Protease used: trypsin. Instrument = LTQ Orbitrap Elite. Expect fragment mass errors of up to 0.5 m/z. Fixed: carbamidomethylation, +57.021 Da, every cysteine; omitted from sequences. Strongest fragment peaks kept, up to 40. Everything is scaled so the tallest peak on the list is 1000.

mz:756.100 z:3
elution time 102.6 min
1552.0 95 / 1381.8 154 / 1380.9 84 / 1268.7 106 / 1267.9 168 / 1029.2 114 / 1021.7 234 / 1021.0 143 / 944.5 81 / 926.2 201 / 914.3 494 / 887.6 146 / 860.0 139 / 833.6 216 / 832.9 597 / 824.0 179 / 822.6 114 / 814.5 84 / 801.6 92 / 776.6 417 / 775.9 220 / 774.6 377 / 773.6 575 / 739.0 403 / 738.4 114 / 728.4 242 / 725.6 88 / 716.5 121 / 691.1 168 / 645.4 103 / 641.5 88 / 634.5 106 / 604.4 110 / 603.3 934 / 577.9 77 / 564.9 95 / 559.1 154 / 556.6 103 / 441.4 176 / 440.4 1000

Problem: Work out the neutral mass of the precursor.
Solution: Result 2265.278 Da; calc: (m/z − 1.00728) × 3.

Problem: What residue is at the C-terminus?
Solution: Residue: arginine (R).

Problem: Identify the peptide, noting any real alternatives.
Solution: ILTANQLGDILDILGLYPPAR
Posterior probability: 0.99
Alternative assignments: -

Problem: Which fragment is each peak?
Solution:
- y4, 440.4
- y5, 603.3
- y6, 716.5
- y7, 773.6
- y13^2, 728.4
- y19^2, 1021.0
- b6, 641.5
- b12, 1267.9
- b12^2, 634.5
- b13, 1380.9
- b13^2, 691.1
- b15^2, 775.9
- b16^2, 832.9
- b17^2, 914.3
- b10-H2O, 1021.7
- y4+i, 441.4
- y5+i, 604.4
- b12+i, 1268.7

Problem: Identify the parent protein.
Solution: RNA-editing substrate-binding complex 8 protein HEAT repeats domain-containing protein (Tb10.6k15.0150, Q389W4), residues 370 to 390.

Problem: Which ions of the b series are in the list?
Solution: b6, b12, b13, b15, b16 and b17.

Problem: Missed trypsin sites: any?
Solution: It has none.

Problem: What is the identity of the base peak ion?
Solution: m/z 440.4, ion y4, the last 4 residues (PPAR), charge 1+.